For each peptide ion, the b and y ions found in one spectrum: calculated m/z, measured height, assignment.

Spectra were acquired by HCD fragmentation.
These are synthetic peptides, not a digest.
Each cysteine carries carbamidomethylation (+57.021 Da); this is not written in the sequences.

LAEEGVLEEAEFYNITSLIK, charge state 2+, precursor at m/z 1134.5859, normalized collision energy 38
(147.113,21) y1+
(185.128,100) b2+
(260.197,40) y2+
(314.171,42) b3+
(373.281,18) y3+
(443.214,31) b4+
(460.313,57) y4+
(500.235,29) b5+
(561.361,80) y5+
(599.304,28) b6+
(674.445,23) y6+
(712.388,7) b7+
(788.488,37) y7+
(951.551,25) y8+
(1098.619,16) y9+
(1227.662,16) y10+
(1298.699,18) y11+
(1427.742,12) y12+
(1669.868,7) y14+

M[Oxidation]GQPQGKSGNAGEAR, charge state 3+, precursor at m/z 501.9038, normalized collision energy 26
(175.119,1) y1+
(205.064,5) b2+
(246.156,1) y2+
(333.123,21) b3+
(432.220,6) y4+
(473.739,7) y10++
(503.257,4) y5+
(536.746,1) b11++
(537.768,1) y11++
(586.294,100) y12++
(617.300,2) y6+
(650.324,1) y13++
(674.322,1) y7+
(678.834,5) y14++
(761.354,4) y8+
(946.470,3) y10+

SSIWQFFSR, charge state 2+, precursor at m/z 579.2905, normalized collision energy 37
(175.071,12) b2+
(175.119,15) y1+
(262.151,11) y2+
(288.155,4) b3+
(409.219,17) y3+
(435.716,1) y6++
(474.235,6) b4+
(556.288,57) y4+
(602.293,1) b5+
(684.346,70) y5+
(749.362,1) b6+
(870.426,100) y6+
(983.510,11) y7+
(1070.542,1) y8+

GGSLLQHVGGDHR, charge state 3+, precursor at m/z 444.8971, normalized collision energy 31
(115.050,8) b2+
(175.119,14) y1+
(202.082,12) b3+
(312.178,100) y2+
(315.166,2) b4+
(320.662,3) y6++
(347.188,1) b7++
(389.191,34) y7++
(427.205,1) y3+
(428.250,1) b5+
(453.220,7) y8++
(484.226,4) y4+
(509.762,34) y9++
(541.248,54) y5+
(566.305,9) y10++
(609.821,7) y11++
(640.316,31) y6+
(777.375,25) y7+
(905.434,4) y8+
(1018.518,1) y9+

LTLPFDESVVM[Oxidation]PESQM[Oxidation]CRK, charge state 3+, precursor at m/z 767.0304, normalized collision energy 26
(147.113,1) y1+
(215.139,10) b2+
(328.223,1) b3+
(413.189,1) y6++
(425.276,1) b4+
(463.245,1) y3+
(526.237,3) y8++
(599.754,2) y9++
(610.280,1) y4+
(649.289,4) y10++
(687.371,1) b6+
(698.823,2) y11++
(738.339,1) y5+
(742.339,7) y12++
(806.860,7) y13++
(825.371,3) y6+
(864.373,15) y14++
(937.908,14) y15++
(986.434,100) y16++
(1042.976,12) y17++
(1051.466,9) y8+
(1093.500,4) y18++
(1198.501,3) y9+
(1297.570,2) y10+
(1483.670,1) y12+